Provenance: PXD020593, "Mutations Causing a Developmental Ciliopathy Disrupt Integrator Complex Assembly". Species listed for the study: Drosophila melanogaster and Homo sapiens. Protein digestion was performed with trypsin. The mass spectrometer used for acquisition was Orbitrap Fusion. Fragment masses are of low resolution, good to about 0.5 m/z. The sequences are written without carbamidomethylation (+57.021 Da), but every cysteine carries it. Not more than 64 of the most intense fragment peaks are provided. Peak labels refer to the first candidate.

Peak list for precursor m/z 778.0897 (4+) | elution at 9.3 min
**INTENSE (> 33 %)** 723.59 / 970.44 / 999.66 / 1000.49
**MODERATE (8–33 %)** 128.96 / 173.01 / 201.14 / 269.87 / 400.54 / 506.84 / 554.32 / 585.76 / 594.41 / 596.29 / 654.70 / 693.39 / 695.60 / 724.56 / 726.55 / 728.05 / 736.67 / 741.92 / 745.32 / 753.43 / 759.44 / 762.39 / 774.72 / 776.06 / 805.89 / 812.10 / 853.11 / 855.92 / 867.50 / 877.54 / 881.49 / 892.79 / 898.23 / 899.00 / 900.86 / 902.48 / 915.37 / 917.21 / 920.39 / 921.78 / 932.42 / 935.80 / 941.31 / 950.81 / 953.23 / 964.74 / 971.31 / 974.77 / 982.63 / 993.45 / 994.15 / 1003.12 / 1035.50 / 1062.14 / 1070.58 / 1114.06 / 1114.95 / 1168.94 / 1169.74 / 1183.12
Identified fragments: b2 (201.14) | y25^3 (855.92) | y15^2 (877.54) | y26^3 (899.00) | b9 (970.44) | y29^3 (999.66) | y21^2 or a11 (1070.58) | y22^2 (1114.06)
Interpretation: LSSQESNHSAGGGGSCGGSSHQIHHEDYVK
Match probability: 90%
Other candidates: none
Modified residues: only the fixed ones; Calculated monoisotopic mass: 3108.3340 Da; Bond coverage: 7 of 29; Species: Drosophila melanogaster